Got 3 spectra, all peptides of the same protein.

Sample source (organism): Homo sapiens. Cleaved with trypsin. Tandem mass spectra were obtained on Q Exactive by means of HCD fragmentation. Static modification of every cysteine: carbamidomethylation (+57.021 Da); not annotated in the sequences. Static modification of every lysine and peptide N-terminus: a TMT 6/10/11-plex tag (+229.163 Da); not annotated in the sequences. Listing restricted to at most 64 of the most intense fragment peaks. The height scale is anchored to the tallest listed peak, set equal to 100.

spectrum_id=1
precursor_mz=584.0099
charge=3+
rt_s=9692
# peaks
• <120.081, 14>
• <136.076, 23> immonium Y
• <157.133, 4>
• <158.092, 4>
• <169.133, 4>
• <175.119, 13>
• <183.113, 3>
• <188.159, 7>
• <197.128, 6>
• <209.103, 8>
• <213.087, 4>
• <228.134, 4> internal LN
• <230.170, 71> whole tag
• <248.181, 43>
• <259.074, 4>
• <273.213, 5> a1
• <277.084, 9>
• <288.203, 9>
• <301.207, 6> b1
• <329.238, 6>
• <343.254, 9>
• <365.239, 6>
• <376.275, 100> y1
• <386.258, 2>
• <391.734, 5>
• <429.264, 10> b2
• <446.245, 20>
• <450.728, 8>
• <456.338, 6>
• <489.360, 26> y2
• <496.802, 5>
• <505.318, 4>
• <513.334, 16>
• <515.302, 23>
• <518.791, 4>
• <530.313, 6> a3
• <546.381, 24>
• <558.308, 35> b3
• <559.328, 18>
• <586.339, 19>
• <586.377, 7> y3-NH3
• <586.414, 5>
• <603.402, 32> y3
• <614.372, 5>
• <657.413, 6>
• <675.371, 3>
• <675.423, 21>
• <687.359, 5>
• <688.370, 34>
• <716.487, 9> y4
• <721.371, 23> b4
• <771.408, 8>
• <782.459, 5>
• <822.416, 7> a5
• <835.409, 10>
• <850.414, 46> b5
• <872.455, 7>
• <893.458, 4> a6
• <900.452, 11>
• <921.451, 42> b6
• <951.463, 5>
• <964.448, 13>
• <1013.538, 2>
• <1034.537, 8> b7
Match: AQEYEALLNIK (99%)

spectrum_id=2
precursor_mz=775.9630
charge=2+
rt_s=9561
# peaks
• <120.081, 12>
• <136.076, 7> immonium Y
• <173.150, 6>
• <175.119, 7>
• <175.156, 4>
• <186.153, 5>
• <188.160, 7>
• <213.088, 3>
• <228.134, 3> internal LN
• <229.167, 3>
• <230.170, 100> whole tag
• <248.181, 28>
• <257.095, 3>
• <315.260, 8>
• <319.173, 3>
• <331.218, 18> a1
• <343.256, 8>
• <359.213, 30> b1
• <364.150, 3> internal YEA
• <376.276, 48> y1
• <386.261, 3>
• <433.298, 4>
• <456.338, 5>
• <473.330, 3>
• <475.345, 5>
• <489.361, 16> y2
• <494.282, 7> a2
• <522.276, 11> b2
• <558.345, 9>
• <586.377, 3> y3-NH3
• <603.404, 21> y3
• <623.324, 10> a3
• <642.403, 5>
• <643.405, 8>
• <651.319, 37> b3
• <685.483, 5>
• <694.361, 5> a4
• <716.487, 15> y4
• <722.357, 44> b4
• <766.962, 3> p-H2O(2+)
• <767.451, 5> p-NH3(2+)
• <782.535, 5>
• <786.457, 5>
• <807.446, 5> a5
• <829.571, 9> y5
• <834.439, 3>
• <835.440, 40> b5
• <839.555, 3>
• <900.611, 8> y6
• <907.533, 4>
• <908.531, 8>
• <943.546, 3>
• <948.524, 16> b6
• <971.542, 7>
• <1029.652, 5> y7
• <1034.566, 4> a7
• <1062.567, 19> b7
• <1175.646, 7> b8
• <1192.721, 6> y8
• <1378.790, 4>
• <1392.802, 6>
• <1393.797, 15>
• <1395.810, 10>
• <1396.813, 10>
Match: EYEALLNIK (99%)

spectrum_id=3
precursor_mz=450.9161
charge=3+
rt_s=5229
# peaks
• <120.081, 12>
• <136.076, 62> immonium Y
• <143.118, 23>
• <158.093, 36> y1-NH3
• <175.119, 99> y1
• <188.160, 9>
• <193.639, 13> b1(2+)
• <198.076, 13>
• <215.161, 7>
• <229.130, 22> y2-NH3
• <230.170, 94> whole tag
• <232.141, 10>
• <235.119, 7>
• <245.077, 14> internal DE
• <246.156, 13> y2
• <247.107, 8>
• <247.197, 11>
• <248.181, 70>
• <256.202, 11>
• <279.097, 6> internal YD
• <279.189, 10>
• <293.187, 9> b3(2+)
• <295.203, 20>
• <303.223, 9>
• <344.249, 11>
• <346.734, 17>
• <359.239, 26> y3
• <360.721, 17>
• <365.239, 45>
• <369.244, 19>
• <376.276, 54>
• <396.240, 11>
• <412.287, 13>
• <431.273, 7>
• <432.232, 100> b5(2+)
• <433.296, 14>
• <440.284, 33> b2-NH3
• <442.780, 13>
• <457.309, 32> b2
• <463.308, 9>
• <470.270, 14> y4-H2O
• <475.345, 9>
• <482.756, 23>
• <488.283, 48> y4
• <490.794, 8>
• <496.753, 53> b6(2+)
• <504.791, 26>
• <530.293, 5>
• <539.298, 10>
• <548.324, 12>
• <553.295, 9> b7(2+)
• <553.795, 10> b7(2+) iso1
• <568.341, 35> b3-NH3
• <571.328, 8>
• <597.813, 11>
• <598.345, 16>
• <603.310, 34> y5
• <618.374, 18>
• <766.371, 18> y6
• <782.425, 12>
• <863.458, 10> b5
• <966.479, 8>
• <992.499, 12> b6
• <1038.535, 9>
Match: RAQYDELAR (99%)

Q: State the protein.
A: Keratin, type I cytoskeletal 18 (KRT18, P05783).

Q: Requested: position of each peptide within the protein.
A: RAQYDELAR (253-261), AQEYEALLNIK (360-370), EYEALLNIK (362-370).

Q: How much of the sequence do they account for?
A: That is 20 of 430 residues, so 5%.